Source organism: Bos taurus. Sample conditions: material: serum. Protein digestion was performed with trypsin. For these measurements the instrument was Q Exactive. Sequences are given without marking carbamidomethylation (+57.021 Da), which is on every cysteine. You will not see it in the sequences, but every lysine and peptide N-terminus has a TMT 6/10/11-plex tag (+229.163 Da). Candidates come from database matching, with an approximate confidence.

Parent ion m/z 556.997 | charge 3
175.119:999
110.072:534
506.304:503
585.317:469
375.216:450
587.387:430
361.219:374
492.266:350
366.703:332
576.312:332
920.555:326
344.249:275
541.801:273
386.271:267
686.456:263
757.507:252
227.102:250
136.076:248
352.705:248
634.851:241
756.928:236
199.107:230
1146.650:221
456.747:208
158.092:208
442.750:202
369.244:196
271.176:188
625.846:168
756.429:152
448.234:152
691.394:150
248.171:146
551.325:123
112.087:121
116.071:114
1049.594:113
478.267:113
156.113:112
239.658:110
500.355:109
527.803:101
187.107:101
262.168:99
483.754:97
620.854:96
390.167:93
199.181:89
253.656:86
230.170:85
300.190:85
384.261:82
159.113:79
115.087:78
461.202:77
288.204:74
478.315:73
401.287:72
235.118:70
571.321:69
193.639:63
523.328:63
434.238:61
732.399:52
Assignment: RHPEYAVSVLLR (almost certain, 99%)
Modified residues: only the fixed ones | Theoretical neutral mass: 1667.9674 Da | Share of listed intensity explained: 75% | Protein match: Albumin (ALB, P02769) | Residues: 360-371 | Protein's organism: Bos taurus | Measured neutral mass: 1667.969 Da | Order taken from the database: none
Peak labels: y1 (175.119) | y2 (288.204) | y3 (401.287) | y4 (500.355) | y5 (587.387) | y6 (686.456) | y8 (920.555) | y9 (1049.594) | y10 (1146.650) | b1 (386.271) | b1++ (193.639) | b2 (523.328) | b2++ (262.168) | b4++ (375.216) | b5++ (456.747) | b6++ (492.266) | b7++ (541.801) | b8++ (585.317) | b9++ (634.851) | b10++ (691.394) | y1-NH3 (158.092) | y2-NH3 (271.176) | y3-NH3 (384.261) | b2-NH3 (506.304) | b2-NH3++ (253.656) | b4-NH3 (732.399) | b4-NH3++ (366.703) | b5-NH3++ (448.234) | b6-NH3++ (483.754) | b8-H2O++ (576.312) | b9-H2O++ (625.846) | precursor-NH3+++ (551.325) | internal VS-CO (159.113) | internal VS (187.107) | internal PE-CO (199.107) | internal PE (227.102) | internal HP (235.118) | internal SVL (300.190) | internal PEY (390.167) | internal PEYA (461.202) | imm. H (110.072) | imm. R-NH3 (112.087) | imm. Y (136.076) | intact tag (230.170)